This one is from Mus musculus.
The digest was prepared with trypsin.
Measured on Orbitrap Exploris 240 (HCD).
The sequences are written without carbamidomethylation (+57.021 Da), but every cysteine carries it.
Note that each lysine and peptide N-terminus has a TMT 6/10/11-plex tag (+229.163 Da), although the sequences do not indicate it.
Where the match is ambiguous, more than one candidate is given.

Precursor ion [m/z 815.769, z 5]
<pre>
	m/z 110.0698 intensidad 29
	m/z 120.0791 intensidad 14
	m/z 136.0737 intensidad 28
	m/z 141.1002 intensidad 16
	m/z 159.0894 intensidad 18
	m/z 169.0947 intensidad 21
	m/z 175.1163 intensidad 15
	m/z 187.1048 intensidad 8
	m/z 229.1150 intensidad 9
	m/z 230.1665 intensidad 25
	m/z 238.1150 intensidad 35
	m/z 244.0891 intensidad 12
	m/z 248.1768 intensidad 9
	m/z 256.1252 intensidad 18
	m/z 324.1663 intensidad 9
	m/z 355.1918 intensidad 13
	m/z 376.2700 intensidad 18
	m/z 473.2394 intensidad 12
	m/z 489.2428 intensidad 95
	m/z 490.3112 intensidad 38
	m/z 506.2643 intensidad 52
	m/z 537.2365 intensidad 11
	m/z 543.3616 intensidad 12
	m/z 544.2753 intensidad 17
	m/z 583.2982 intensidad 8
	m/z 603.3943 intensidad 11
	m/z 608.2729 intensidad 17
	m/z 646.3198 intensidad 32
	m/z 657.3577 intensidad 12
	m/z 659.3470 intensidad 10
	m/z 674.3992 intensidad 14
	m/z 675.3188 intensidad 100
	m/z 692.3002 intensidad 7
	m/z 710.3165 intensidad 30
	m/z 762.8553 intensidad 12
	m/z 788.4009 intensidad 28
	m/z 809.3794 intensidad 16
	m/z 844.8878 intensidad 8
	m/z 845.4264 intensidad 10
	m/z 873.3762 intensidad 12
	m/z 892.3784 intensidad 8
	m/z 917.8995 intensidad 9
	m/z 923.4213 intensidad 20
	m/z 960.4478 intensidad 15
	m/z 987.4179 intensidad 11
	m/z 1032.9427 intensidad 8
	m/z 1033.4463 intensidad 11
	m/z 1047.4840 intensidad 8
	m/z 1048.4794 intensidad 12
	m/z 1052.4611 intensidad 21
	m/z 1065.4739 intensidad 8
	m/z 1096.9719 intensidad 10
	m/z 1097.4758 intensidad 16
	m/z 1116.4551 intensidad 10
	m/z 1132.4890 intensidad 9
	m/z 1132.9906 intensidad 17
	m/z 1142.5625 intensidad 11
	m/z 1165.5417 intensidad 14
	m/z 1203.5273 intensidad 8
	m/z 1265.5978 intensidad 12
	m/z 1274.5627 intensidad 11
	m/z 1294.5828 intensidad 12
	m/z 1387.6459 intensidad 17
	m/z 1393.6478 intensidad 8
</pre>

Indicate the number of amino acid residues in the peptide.
The peptide has 34 residues.

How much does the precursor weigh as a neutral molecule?
Multiplying (m/z − 1.00728) by 5 gives a neutral mass of 4073.809 Da.

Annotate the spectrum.
ion	m/z
b4	675.32
b3	489.24
y4	506.26
int(PAS-H2O)	238.12
y6-CH4SO	646.32
y6	710.32
Imm-H	110.07
b5	788.40
Imm-Y	136.07
whole tag	230.17
int(AP)	169.09
y9-CH4SO	1052.46
y8-CH4SO	923.42
int(PAS)	256.13
Imm-W	159.09
b18^2 iso1	1132.99
b11	1387.65
y7-CH4SO	809.38
b17^2 iso1	1097.48
int(AP-CO)	141.10
b7	960.45
y1	175.12
y10-CH4SO	1165.54
Imm-F	120.08
int(PASV)	355.19
y11-CH4SO	1294.58
y7	873.38
b12^2	762.86
int(DQ)	244.09
b16^2 iso1	1033.45
y8	987.42
b10	1274.56
b17^2	1096.97
y9	1116.46
b6	845.43
int(VE)	229.12
b18^2	1132.49
b14^2	917.90
int(SV)	187.10
y12-CH4SO	1393.65
int(PASVVE)	583.30
b16^2	1032.94
b9	1203.53
y6-H2O	692.30

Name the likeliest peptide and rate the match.
GSDWLGDQDAIHYM(ox)TEQAPASVVELENYGM(ox)PFSR (very high)

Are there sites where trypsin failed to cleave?
No missed cleavages.

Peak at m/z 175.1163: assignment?
Assignment for m/z 175.1163: y1, i.e. the last residue (R), charge 1+.

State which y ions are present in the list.
y1, y4, y6, y7, y8 and y9.

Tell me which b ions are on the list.
b3, b4, b5, b6, b7, b9, b10, b11, b12, b14, b16, b17 and b18.